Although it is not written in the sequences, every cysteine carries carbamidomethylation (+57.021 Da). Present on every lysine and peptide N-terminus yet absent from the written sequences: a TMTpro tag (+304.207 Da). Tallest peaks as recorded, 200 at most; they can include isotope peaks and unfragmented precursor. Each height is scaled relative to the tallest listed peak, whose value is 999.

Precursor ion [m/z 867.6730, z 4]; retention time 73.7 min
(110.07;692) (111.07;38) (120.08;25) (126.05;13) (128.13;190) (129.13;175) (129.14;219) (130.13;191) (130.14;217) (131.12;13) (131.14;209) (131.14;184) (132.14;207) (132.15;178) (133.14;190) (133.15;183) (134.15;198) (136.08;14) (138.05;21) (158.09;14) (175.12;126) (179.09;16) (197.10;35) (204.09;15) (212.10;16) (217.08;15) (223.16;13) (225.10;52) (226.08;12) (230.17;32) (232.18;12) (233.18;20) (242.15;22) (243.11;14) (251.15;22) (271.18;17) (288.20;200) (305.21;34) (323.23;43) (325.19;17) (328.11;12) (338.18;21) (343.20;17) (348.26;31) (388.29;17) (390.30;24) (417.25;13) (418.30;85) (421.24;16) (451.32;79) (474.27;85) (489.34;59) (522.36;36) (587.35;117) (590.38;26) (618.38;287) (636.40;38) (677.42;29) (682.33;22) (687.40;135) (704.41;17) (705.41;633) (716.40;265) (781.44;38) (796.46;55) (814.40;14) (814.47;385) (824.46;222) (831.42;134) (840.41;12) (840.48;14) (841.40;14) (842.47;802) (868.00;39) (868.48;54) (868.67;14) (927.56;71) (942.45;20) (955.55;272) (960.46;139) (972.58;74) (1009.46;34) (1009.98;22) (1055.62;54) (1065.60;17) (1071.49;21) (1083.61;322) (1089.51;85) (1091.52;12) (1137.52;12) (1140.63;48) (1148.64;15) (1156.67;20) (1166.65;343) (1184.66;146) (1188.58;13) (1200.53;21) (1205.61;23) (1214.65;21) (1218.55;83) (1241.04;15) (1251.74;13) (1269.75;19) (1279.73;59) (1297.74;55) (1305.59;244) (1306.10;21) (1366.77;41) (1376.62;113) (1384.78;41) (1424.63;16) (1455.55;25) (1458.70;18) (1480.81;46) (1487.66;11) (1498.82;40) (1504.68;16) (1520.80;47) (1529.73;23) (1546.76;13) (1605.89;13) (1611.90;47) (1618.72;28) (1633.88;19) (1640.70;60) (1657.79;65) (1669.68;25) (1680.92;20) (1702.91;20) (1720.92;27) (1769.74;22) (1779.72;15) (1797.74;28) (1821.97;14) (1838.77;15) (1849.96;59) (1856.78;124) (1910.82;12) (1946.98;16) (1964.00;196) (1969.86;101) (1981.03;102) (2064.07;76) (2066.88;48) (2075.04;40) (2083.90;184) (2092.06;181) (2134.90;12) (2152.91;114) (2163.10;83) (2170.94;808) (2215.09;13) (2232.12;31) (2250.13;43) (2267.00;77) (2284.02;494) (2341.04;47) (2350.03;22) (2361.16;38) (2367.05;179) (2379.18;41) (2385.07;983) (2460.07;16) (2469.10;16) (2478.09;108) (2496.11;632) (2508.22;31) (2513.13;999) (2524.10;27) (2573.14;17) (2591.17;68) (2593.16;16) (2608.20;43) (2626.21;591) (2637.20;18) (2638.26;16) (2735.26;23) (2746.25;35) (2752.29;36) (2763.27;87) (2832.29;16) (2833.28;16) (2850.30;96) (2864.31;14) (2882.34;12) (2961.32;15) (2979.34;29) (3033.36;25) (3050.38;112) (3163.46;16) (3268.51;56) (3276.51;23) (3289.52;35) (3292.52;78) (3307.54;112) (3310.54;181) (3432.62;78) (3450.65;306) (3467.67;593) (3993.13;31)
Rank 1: IAESHLQTISNLSENQASEEEDELGELR with a sodium ion in place of a proton (+21.982 Da); the site is not settled (90%)
Observed mass: 3466.663 Da
What each peak is: 175.12 = y1+ +R; 288.20 = y2+ +L; 417.25 = y3+ +E; 474.27 = y4+ +G; 587.35 = y5+ +L; 716.40 = y6+ +E; 831.42 = y7+ +D; 960.46 = y8+ +E; 1089.51 = y9+ +E; 1218.55 = y10+ +E; 1305.59 = y11+ +S; 1376.62 = y12+ +A; 1504.68 = y13+ +Q; 1618.72 = y14+ +N; 1769.74 = y15+ +E(+21.98); 1856.78 = y16+ +S; 1969.86 = y17+ +L; 2083.90 = y18+ +N; 2170.94 = y19+ +S; 2284.02 = y20+ +I; 2385.07 = y21+ +T; 2513.13 = y22+ +Q; 2626.21 = y23+ +L; 2763.27 = y24+ +H; 2850.30 = y25+ +S; 2979.34 = y26+ +E; 3050.38 = y27+ +A; 418.30 = b1+ +I; 489.34 = b2+ +A; 618.38 = b3+ +E; 705.41 = b4+ +S; 842.47 = b5+ +H; 955.55 = b6+ +L; 1083.61 = b7+ +Q; 1184.66 = b8+ +T; 1297.74 = b9+ +I; 1384.78 = b10+ +S; 1498.82 = b11+ +N; 1611.90 = b12+ +L; 1849.96 = b14+ +SE(+21.98); 1964.00 = b15+ +N; 2092.06 = b16+ +Q; 2163.10 = b17+ +A; 2250.13 = b18+ +S; 2379.18 = b19+ +E; 2508.22 = b20+ +E; 2752.29 = b22+ +ED; 158.09 = y1-NH3+; 271.18 = y2-NH3+; 814.40 = y7-NH3+; 942.45 = y8-H2O+; 1071.49 = y9-H2O+; 1200.53 = y10-H2O+; 1487.66 = y13-NH3+; 1838.77 = y16-H2O+; 2066.88 = y18-NH3+; 2152.91 = y19-H2O+; 2267.00 = y20-NH3+; 2367.05 = y21-H2O+; 2496.11 = y22-NH3+; 2608.20 = y23-H2O+; 2746.25 = y24-NH3+; 2832.29 = y25-H2O+; 2961.32 = y26-H2O+; 3033.36 = y27-NH3+; 687.40 = b4-H2O+; 824.46 = b5-H2O+; 1065.60 = b7-H2O+; 1166.65 = b8-H2O+; 1279.73 = b9-H2O+; 1366.77 = b10-H2O+; 1480.81 = b11-H2O+; 1680.92 = b13-H2O+; 1946.98 = b15-NH3+; 2075.04 = b16-NH3+; 2232.12 = b18-H2O+; 2361.16 = b19-H2O+; 2735.26 = b22-NH3+; 2864.31 = b23-NH3+; 3163.46 = b26-NH3+; 3276.51 = b27-NH3+; 390.30 = a1+; 590.38 = a3+; 677.42 = a4+; 814.47 = a5+; 927.56 = a6+; 1055.62 = a7+; 1156.67 = a8+; 1269.75 = a9+; 1821.97 = a14+; 2064.07 = a16+; 3467.67 = p+; 197.10 = int SH-CO; 217.08 = int ES; 223.16 = int HL-CO; 225.10 = int SH; 242.15 = int LQ; 243.11 = int NQ; 251.15 = int HL; 325.19 = int LQT-H2O; 338.18 = int SHL; 343.20 = int LQT; 110.07 = imm(H); 305.21 = whole tag; 128.13 = reporter ion; 129.13 = reporter ion; 129.14 = reporter ion; 130.13 = reporter ion; 130.14 = reporter ion; 131.14 = reporter ion; 131.14 = reporter ion; 132.14 = reporter ion; 132.15 = reporter ion; 133.14 = reporter ion; 133.15 = reporter ion; 134.15 = reporter ion; 111.07 = imm(H) isotope; 2833.28 = y25-H2O+ isotope

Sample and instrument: Taxon: Rattus norvegicus. Conditions of this sample: material: hippocampus; time: aged (70 weeks old at start); tmt mix: ethanol gavage and water gavage rats; fraction: 14. Proteins were subjected to digestion with trypsin. Instrument for these spectra: Q Exactive HF.